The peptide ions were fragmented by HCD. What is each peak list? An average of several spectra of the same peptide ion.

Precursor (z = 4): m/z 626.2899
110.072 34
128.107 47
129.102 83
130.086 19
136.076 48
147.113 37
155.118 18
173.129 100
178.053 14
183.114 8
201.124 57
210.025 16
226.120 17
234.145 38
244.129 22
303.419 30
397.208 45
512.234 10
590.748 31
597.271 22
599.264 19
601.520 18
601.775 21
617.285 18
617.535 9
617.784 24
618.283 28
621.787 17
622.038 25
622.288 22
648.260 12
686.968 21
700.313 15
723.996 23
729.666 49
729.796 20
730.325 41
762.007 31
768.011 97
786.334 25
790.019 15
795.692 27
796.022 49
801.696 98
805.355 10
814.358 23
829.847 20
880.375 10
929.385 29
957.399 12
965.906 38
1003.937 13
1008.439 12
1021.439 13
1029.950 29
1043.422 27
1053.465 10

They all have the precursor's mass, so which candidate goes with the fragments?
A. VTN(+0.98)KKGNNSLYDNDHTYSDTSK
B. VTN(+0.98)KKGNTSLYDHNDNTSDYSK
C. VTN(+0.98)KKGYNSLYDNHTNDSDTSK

B fits best.

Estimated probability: 85%
Competing matches: VTNKKGN(+0.98)TSLYDHNDNTSDYSK (10%)
Assignments for the leading candidate:
  147.113 y1
  234.145 y2
  397.208 y3
  512.234 y4
  599.264 y5
  700.313 y6
  814.358 y7
  929.385 y8
  1043.422 y9
  590.748 y10^2+
  648.260 y11^2+
  729.796 y12^2+
  786.334 y13^2+
  829.847 y14^2+
  880.375 y15^2+
  965.906 y17^2+
  1029.950 y18^2+
  686.968 y18^3+
  729.666 y19^3+
  768.011 y20^3+
  801.696 y21^3+
  601.520 y21^4+
  201.124 b2
  1053.465 b19^2+
  129.102 y1-H2O
  130.086 y1-NH3
  957.399 y17-NH3^2+
  1021.439 y18-NH3^2+
  183.114 b2-H2O
  173.129 a2
  621.787 precursor-H2O^4+
  622.038 precursor-NH3^4+
  244.129 int N(+0.98)K
  110.072 H immonium
  136.076 Y immonium
  601.775 y21^4+ 13C
  622.288 precursor-NH3^4+ 13C